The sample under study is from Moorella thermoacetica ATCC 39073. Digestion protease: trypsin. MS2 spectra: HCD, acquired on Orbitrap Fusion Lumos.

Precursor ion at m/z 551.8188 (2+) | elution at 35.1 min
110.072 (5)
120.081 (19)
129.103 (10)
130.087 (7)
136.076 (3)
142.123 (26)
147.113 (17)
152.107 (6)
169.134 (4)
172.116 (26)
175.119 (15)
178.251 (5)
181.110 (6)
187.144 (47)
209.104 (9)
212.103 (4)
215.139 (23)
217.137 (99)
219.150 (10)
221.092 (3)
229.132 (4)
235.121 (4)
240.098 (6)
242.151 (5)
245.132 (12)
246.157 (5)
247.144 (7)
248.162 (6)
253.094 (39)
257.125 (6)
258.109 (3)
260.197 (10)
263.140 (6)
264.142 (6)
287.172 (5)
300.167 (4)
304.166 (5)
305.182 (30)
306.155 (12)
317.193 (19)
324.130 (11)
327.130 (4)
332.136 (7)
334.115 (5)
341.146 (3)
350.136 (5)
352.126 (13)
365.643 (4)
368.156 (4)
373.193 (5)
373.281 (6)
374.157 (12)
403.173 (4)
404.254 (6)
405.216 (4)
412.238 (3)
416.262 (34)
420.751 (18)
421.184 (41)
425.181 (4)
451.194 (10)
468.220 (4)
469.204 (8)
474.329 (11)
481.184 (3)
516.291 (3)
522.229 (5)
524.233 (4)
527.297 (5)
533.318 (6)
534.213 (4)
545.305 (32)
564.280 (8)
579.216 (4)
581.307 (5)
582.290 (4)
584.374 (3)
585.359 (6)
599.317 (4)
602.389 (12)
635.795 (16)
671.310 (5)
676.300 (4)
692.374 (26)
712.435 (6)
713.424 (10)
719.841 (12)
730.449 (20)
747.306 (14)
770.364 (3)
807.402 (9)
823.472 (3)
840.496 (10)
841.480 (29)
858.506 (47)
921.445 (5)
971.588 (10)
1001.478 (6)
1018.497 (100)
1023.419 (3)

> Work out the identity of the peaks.
147.113: y(1), 260.197: y(2), 373.281: y(3), 474.329: y(4), 602.389: y(5), 730.449: y(6), 858.506: y(7), 971.588: y(8), 245.132: b(2), 373.193: b(3), 129.103: y(1)-18, 130.087: y(1)-17, 584.374: y(5)-18, 585.359: y(5)-17, 712.435: y(6)-18, 713.424: y(6)-17, 840.496: y(7)-18, 841.480: y(7)-17, 420.751: y(7)-18(2+), 217.137: a(2)

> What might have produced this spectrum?
MIQQQTLLK
Chance of being right: 0.99

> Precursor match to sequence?
The m/z calculates to 551.8181, so the error is +1.3 ppm.

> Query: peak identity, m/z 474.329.
m/z 474.329 corresponds to y(4), i.e. the last 4 residues (TLLK), charge 1+.

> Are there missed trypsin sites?
No missed sites.